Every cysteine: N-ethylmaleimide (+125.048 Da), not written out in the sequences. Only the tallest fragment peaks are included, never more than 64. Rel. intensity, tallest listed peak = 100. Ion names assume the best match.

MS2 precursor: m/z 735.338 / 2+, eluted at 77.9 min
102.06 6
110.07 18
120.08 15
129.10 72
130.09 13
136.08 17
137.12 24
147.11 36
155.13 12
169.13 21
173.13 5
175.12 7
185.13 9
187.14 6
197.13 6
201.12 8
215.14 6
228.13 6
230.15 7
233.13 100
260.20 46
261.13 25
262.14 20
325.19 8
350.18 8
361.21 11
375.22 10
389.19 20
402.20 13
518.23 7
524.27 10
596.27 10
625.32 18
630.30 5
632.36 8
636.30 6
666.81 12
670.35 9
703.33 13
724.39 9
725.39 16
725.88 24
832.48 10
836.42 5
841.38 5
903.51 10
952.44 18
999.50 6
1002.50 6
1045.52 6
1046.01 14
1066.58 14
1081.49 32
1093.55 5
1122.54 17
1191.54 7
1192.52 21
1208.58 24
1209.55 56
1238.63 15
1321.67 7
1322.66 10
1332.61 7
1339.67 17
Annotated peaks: 147.11 (y1 +K), 262.14 (y2 +D), 361.21 (y3 +V), 524.27 (y4 +Y), 625.32 (y5 +T), 724.39 (y6 +V), 952.44 (y7 +C), 1081.49 (y8 +E), 1209.55 (y9 +Q), 261.13 (b2 +M(+15.99)I), 389.19 (b3 +Q), 518.23 (b4 +E), 129.10 (y1-H2O), 130.09 (y1-NH3), 1191.54 (y9-H2O), 1192.52 (y9-NH3), 596.27 (y9-H2O++), 197.13 (b2-CH4SO), 325.19 (b3-CH4SO), 233.13 (a2), 703.33 (precursor-CH4SO++), 173.13 (int. VT-CO), 201.12 (int. VT), 102.06 (imm. E), 136.08 (imm. Y)
Likeliest peptide: M(+15.99)IQECVTYVDK
Match probability: 99%
Modifications: oxidation on M1
Formula: C63H100N14O22S2
Organism: Drosophila melanogaster
Likely also present: KTGDYASLSGIDLK (2+), giving 230.15 (b2), 260.20 (y2), 375.22 (y3), 402.20 (b4), 632.36 (y6), 636.30 (b6), 832.48 (y8), 836.42 (b8), 903.51 (y9), 1066.58 (y10), 1093.55 (b11), 1208.58 (b12), 1238.63 (y12), 1321.67 (b13), 1339.67 (y13)

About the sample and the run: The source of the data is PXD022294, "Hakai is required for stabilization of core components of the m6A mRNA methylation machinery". Derived from Drosophila melanogaster. The sample: strain: S2R+; material: cells; silac mix: Hakai knockdown (heavy) vs lacZ control knockdown (light), forward. Peptides were generated by digestion with trypsin. The mass spectrometer used was Q Exactive Plus, with HCD as the fragmentation method.